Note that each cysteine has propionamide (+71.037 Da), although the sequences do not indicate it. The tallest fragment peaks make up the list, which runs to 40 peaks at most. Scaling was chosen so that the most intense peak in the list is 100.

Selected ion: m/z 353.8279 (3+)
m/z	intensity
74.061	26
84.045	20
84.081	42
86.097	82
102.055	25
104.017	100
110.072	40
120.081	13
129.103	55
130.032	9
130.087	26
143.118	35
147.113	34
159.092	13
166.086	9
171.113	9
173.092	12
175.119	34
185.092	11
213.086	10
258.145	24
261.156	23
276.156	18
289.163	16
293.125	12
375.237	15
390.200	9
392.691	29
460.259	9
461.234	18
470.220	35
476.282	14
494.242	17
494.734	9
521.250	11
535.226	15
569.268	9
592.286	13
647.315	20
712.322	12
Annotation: y1++ 74.061 | immonium E-H2O 84.045 | immonium K-NH3 84.081 | immonium E 102.055 | immonium H 110.072 | y1-H2O 129.103 | y1-NH3 130.087 | y1 147.113 | immonium W 159.092 | y3 261.156 | y4 390.200 | y7++ 392.691 | y5 461.234 | y6 647.315
Sequence: CTHWAEGGK (99%)
Modified residues: only the fixed ones; Formula: C45H66N14O14S; Bond coverage: 6 of 8; Taxon: Bos taurus

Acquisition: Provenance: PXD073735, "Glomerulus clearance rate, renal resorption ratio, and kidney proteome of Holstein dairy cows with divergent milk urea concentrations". The specimen is from Bos taurus. Experimental condition: strain: German Holstein; material: kidney cortex and medulla; medium: total mixed ration, 15% crude protein. The enzyme used for digestion was trypsin. Instrument: Q Exactive HF.